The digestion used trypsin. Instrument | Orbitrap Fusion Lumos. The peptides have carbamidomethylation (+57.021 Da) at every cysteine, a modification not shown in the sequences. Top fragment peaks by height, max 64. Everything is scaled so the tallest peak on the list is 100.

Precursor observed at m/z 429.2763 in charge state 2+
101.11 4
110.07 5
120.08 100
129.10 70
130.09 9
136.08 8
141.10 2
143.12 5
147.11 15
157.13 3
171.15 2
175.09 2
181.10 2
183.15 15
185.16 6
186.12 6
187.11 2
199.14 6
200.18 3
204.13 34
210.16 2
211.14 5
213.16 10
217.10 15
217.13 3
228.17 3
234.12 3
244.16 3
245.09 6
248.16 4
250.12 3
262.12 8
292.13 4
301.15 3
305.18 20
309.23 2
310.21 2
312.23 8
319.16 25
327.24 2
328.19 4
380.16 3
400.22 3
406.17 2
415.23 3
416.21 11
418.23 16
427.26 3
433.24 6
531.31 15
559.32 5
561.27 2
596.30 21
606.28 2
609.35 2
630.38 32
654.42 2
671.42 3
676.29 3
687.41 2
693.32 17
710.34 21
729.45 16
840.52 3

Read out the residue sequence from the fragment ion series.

Converting the precursor at m/z 429.2763 (2+) to neutral mass gives 856.538 Da.

The y ladder begins at 19.018 (water plus a proton) and is read from the C-terminus:
y1 147.11: +128.09 = K
y2 204.13: +57.02 = G
y3 319.16: +115.03 = D
y4 418.23: +99.07 = V
y5 531.31: +113.08 = L/I
y6 630.38: +99.07 = V
y7 729.45: +99.07 = V
From: last y ion; to: whole peptide (MH+); difference: 128.10 = K

b series, N-terminal residue first, counted from a proton (1.007):
b2 228.17: +227.16 = a gap that may be K + V (this step gives no order)
b3 327.24: +99.07 = V
b(n) 654.42: +327.18 = residues not identified by this step
From the last b ion up to MH+ less water: 185.11 = a gap that may be G + K (this step gives no order)

Match: KVVLVDGK, calculated mass 856.538 Da. These steps cannot tell L from I.

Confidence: confident
Peak assignments: a(1) = 101.11 | y(1)-H2O = 129.10 | y(1)-NH3 = 130.09 | y(1) = 147.11 | y(2)-H2O = 186.12 | y(2)-NH3 = 187.11 | a(2) = 200.18 | y(2) = 204.13 | b(2)-H2O = 210.16 | b(2)-NH3 = 211.14 | b(2) = 228.17 | y(3)-H2O = 301.15 | b(3)-H2O = 309.23 | b(3)-NH3 = 310.21 | VVL internal = 312.23 | y(3) = 319.16 | b(3) = 327.24 | LVD internal = 328.19 | y(4)-H2O = 400.22 | y(4) = 418.23 | VLVD internal = 427.26 | y(5) = 531.31 | y(6) = 630.38 | b(6) = 654.42 | y(7) = 729.45
Probable second peptide in the scan: FNYQGTK, charge 2, m/z 429.21; its peaks: y(2) = 248.16 | b(2) = 262.12 | y(3) = 305.18 | y(4) = 433.24 | y(5) = 596.30 | y(6) = 710.34